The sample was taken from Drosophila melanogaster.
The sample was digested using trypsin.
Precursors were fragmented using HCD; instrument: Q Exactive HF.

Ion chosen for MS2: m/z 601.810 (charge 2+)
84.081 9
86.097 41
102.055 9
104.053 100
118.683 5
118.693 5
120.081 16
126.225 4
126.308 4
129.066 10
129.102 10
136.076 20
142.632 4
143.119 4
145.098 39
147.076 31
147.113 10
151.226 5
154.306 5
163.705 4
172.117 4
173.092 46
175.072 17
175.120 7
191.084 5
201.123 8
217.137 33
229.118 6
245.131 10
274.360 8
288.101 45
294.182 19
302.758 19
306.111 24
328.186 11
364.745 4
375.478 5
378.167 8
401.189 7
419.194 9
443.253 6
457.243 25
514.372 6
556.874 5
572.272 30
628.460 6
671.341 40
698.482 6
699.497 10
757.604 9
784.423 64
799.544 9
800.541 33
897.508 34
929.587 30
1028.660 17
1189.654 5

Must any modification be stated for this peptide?
No modifications to list.

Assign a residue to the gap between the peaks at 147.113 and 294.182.
A gap of 147.069 fits phenylalanine (F), residue mass 147.068.

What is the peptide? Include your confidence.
{"SSMLLVDYFK": "firm, 99%"}

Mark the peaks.
104.053 -> imm. M | 784.423 -> y6 | 288.101 -> b3-H2O | 86.097 -> imm. L/I | 671.341 -> y5 | 897.508 -> y7 | 217.137 -> int(ML-CO) | 147.076 -> a2 | 572.272 -> y4 | 457.243 -> y3 | 306.111 -> b3 | 136.076 -> imm. Y | 294.182 -> y2 | 175.072 -> b2 | 120.081 -> imm. F | 328.186 -> int(LVD) | 129.102 -> y1-H2O | 147.113 -> y1 | 245.131 -> int(ML) | 419.194 -> b4 | 84.081 -> imm. K-NH3 | 378.167 -> int(VDY) | 401.189 -> b4-H2O

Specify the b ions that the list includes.
b2, b3 and b4.

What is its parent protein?
IP20606p (CG33228-RA, B3DNG1), residues 194 to 203; number of other genes with the same peptide: 1.

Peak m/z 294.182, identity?
The annotation at m/z 294.182 is y2, which stands for the last 2 residues (FK), charge 1+.